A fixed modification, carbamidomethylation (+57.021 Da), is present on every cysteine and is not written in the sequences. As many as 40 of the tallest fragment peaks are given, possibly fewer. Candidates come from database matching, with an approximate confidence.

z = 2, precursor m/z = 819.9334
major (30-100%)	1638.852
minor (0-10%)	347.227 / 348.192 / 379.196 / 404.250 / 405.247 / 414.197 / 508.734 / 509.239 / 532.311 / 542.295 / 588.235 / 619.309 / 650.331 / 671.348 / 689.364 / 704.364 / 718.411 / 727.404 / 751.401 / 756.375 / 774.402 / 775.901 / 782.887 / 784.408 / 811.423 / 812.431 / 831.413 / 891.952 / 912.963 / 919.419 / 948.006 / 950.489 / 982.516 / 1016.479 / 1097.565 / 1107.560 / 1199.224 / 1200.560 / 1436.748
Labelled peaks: 347.227 (y3 +SIK); 404.250 (y4 +G); 532.311 (y5 +Q); 718.411 (y7 +SV); 950.489 (y9 +MT); 1097.565 (y10 +F); 727.404 (y13++ +LDK); 784.408 (y14++ +N); 414.197 (b4); 542.295 (b5 +K); 689.364 (b6 +F); 1107.560 (b10); 1436.748 (y13-NH3); 775.901 (y14-NH3++); 671.348 (b6-H2O); 811.423 (precursor-NH3++); 1638.852 (precursor)
Proposed peptides:
1) ANLDKFMTSVQGSIK | almost certain
Modified residues: none | Chemical formula: C71H119N19O23S | Precursor error: +4.6 ppm | Backbone bonds with an ion: 9 of 14 | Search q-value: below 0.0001 | Protein: Outer membrane transport energization protein ExbB (SAMN05444388_11113, A0A1M5T6X2) | Position in protein: 96-110 | Taxon: Flavobacterium johnsoniae | Measured neutral mass: 1637.852 Da | Residues the ladder does not order: L3-D4, M7-T8, S9-V10, S13-K15

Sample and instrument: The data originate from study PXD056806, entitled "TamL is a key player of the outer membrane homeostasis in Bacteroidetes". Organism: Flavobacterium johnsoniae. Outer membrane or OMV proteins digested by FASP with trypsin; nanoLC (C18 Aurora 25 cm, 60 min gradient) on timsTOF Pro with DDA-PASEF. The sample: medium: CYE medium. Peptides were generated by digestion with trypsin. Acquisition was done on timsTOF Pro.